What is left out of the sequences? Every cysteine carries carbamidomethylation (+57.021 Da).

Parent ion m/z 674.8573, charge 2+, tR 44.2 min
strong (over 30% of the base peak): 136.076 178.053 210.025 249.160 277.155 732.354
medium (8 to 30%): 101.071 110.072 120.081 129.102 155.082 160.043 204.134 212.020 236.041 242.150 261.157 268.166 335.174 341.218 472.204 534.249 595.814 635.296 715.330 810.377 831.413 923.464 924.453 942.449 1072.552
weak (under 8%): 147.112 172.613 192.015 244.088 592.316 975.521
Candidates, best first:
  LYLQVPTSADNK, near certain
PTMs: none | Precursor error: -2.5 ppm | Matched intensity: 57% | Neutral mass: 1347.700 Da
Peak annotations: y1 147.112 | y2 261.157 | y5 534.249 | y6 635.296 | y7 732.354 | y8 831.413 | y10 1072.552 | b2 277.155 | y1-18 129.102 | y7-17 715.330 | y9-17 942.449 | a2 249.160 | int LQ 242.150 | int LQV 341.218 | int PTSAD 472.204 | Imm-Q 101.071 | Imm-Y 136.076

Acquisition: Proteins were digested with trypsin. MS/MS on Q Exactive, fragmentation by HCD.